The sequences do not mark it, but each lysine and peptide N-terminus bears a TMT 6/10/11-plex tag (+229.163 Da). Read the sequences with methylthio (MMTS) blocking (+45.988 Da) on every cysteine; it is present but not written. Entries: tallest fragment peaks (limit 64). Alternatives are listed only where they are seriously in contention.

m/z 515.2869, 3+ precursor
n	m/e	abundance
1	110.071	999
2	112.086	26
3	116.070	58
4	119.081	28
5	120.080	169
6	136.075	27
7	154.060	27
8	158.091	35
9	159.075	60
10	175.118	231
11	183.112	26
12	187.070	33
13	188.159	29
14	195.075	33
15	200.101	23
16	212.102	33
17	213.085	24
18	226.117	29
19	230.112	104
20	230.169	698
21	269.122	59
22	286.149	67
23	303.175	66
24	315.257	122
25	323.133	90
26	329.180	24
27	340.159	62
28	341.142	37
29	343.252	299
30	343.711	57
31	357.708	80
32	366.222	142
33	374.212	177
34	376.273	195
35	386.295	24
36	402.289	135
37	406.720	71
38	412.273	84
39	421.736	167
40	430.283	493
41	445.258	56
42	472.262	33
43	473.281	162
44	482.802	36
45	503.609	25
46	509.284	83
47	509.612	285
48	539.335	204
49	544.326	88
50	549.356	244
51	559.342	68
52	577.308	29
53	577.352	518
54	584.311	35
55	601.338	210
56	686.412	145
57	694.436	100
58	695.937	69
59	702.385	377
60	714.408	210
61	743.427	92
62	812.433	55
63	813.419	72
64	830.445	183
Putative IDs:
- LSFHQTQVAQR - 99%
Mods: only the fixed ones | Chemical formula: C65[13C]4H111N20[15N]O19 | Calculated mass: 1542.8470 Da | Precursor error: -5.2 ppm | Explained intensity: 80% | Bonds covered: 10 of 10 | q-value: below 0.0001 | Organism: Rattus norvegicus
Matched peaks:
175.12 → y1
303.18 → y2
374.21 → y3
473.28 → y4
601.34 → y5
702.39 → y6
830.45 → y7
343.25 → b1
430.28 → b2
577.35 → b3
714.41 → b4
357.71 → b4^2
421.74 → b5^2
472.26 → b6^2
158.09 → y1-17
286.15 → y2-17
584.31 → y5-17
812.43 → y7-18
813.42 → y7-17
406.72 → y7-18^2
412.27 → b2-18
559.34 → b3-18
577.31 → b8-17^2
315.26 → a1
402.29 → a2
549.36 → a3
686.41 → a4
509.28 → precursor-18^3
509.61 → precursor-17^3
200.10 → internal AQ
212.10 → internal QT-18
230.11 → internal QT
329.18 → internal TQV
110.07 → Imm-H
112.09 → Imm-R-17
120.08 → Imm-F
230.17 → whole tag

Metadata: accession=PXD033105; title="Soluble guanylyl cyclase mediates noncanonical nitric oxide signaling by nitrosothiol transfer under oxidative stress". Species listed for the study: Mus musculus and Rattus norvegicus. Digestion enzyme: trypsin. The mass spectrometer was Q Exactive HF.